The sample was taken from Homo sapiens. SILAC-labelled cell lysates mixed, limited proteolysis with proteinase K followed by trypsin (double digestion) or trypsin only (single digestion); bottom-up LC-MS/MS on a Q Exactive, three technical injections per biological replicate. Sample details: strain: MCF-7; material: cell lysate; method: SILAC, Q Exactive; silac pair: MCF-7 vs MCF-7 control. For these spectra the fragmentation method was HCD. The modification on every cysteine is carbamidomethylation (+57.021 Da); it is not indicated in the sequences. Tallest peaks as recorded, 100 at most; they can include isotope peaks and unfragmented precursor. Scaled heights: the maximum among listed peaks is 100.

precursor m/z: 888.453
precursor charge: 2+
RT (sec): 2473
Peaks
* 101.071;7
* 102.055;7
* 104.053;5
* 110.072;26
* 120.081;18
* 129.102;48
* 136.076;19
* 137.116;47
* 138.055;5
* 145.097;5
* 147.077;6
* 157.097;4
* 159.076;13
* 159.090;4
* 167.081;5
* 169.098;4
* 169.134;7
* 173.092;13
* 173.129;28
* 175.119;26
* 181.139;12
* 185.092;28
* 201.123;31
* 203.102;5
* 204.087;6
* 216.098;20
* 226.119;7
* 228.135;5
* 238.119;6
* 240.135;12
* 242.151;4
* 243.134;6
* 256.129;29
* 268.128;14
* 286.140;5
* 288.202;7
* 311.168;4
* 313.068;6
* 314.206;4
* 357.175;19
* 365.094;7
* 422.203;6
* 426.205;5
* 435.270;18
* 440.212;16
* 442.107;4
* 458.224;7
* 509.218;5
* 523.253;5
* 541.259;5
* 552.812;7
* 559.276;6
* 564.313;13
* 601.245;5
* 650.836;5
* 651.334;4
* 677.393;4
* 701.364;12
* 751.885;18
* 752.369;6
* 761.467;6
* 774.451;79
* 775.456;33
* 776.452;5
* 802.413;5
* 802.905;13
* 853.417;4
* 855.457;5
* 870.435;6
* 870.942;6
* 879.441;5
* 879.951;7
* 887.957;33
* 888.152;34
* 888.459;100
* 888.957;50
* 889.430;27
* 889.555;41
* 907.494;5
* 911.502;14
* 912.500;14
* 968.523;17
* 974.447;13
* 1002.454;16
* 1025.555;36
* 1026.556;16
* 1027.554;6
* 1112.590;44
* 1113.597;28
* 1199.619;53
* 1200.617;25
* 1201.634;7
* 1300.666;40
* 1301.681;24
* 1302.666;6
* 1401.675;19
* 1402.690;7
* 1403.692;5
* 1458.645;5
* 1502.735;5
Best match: ATTTTTSSGGHPLEFLR
Conf.: 99%
Next best: n/a
Elemental formula: C76H122N22O27
Intensity explained: 47%
Source protein: UV excision repair protein RAD23 homolog B (RAD23B, P54727)
Position in protein: 264-280
Order taken from the database: A1-T2
Ions assigned:
102.055  immonium E
110.072  immonium H
120.081  immonium F
145.097  a2
173.092  b2
175.119  y1
185.092  int TT-H2O
203.102  int TT
243.134  int LE
256.129  b3-H2O
288.202  y2
357.175  b4-H2O
435.270  y3
458.224  b5-H2O
541.259  b12-H2O^2
559.276  b6-H2O
564.313  y4
650.836  y12^2
651.334  y12^2+i
677.393  y5
701.364  y13^2
751.885  y14^2
774.451  y6
775.456  y6+i
776.452  y6+2i
802.413  y15^2
879.441  precursor-H2O^2
879.951  precursor-NH3^2
911.502  y7
912.500  y7+i
968.523  y8
1002.454  b11
1025.555  y9
1026.556  y9+i
1027.554  y9+2i
1112.590  y10
1113.597  y10+i
1199.619  y11
1200.617  y11+i
1300.666  y12
1502.735  y14